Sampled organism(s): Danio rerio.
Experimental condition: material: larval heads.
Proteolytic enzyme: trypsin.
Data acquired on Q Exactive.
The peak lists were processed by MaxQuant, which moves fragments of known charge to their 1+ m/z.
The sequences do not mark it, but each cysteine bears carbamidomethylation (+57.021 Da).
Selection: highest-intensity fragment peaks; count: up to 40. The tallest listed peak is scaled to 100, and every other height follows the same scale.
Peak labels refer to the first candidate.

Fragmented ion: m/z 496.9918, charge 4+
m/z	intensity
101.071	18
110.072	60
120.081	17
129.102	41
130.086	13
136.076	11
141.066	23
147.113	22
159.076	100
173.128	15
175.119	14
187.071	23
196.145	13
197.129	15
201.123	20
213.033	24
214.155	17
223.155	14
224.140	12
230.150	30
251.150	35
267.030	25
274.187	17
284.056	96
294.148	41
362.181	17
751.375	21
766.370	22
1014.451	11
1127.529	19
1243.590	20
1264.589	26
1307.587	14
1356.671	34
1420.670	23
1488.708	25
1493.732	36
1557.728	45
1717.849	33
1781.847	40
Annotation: [(147.113, "y1"), (294.148, "y2"), (1307.587, "y11"), (1420.670, "y12"), (1557.728, "y13"), (187.071, "b2"), (129.102, "y1-H2O"), (130.086, "y1-NH3"), (230.150, "y2-CH4SO"), (1243.590, "y11-CH4SO"), (1356.671, "y12-CH4SO"), (1493.732, "y13-CH4SO"), (1781.847, "y15-NH3"), (159.076, "a2"), (101.071, "Imm-Q"), (110.072, "Imm-H")]
Best hit: DAQLHLDEAIRGQEDM[+15.9949]K [90%]
Modified residues: oxidation on M16 | Chemical formula: C81H133N25O31S | Theoretical neutral mass: 1983.9320 Da | Precursor mass error: +3.1 ppm | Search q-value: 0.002 | Precursor neutral mass: 1983.938 Da | Order not shown by the fragments: D1-A2, Q3-L4, D7-D15